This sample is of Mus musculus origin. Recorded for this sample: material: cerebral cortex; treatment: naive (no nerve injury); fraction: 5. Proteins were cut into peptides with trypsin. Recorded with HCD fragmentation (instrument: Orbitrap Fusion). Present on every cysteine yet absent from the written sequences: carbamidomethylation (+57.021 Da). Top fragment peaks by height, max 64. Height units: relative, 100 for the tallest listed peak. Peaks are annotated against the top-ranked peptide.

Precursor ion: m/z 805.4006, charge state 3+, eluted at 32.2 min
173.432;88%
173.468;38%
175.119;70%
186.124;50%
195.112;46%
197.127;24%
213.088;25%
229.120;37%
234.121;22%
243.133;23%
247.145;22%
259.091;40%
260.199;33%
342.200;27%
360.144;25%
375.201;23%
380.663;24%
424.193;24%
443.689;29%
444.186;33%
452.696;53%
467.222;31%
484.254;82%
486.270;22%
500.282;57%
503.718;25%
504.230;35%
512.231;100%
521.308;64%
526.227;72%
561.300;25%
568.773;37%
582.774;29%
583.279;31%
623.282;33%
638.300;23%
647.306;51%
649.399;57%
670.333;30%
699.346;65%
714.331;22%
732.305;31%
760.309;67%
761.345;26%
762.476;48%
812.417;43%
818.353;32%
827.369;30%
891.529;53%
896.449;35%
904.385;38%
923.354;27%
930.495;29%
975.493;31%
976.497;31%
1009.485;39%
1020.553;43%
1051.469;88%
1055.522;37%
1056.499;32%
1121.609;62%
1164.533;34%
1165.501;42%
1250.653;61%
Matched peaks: y2 260.199, y4 521.308, y5 649.399, y6 762.476, y7 891.529, y8 1020.553, y9 1121.609, y10 1250.653, b6++ 380.663, b8 904.385, b8++ 452.696, b9 1051.469, b9++ 526.227, b10 1164.533, b10++ 582.774, b8-H2O++ 443.689, b8-NH3++ 444.186, b14-NH3++ 818.353, internal NFL 375.201, b10++ 13C 583.279
Suggested sequence: KYDTDHSGFIETEELKNFLK, high, 99%
Elemental formula: C109H164N26O36 | Share of listed intensity explained: 35% | From protein: Calbindin (Calb1, P12658) | Protein positions: 109-128 | Order taken from the database: K1-H6, S7-G8, N17-F18, L19-K20